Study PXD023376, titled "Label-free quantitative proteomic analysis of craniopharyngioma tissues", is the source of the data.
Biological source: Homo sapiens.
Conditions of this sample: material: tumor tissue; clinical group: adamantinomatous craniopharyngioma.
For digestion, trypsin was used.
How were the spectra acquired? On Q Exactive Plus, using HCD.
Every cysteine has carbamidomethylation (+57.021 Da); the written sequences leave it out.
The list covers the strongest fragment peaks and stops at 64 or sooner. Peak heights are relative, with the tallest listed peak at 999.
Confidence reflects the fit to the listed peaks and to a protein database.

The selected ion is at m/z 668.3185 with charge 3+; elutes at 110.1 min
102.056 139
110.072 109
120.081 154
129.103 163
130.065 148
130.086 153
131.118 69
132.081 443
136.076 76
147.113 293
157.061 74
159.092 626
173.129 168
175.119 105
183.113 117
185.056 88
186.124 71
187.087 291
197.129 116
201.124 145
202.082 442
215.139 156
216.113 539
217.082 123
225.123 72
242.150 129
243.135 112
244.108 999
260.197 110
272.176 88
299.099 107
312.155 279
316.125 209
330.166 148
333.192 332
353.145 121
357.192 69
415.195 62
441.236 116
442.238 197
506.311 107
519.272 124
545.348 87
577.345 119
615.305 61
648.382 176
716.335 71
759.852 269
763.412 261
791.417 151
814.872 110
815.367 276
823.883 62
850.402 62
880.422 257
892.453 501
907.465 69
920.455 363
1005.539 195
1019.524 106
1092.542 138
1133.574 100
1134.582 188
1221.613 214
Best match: GWLQSSDHGQTSSLWWK
Confidence in the match: confident
Not ruled out: none
Chemical formula: C91H127N25O27 | Calculated monoisotopic mass: 2001.9333 Da | Intensity explained: 39% | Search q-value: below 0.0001 | From protein: p53 apoptosis effector related to PMP-22 (PERP, Q96FX8) | Protein positions: 34-50 | Taxon: Homo sapiens | Measured neutral mass: 2001.934 Da | Order not fixed by the main ion series: G1-W2, S6-D7, G9-Q10, T11-L14
Peak assignments: 110.072: Imm-H, 129.103: y1-H2O, 130.086: y1-NH3, 147.113: y1, 159.092: Imm-W, 216.113: a2, 244.108: b2, 333.192: y2, 357.192: b3, 519.272: y3, 615.305: y10++, 716.335: y12++, 759.852: y13++, 814.872: y14-H2O++, 815.367: y14-NH3++, 823.883: y14++, 880.422: y15++, 907.465: y7, 1092.542: y9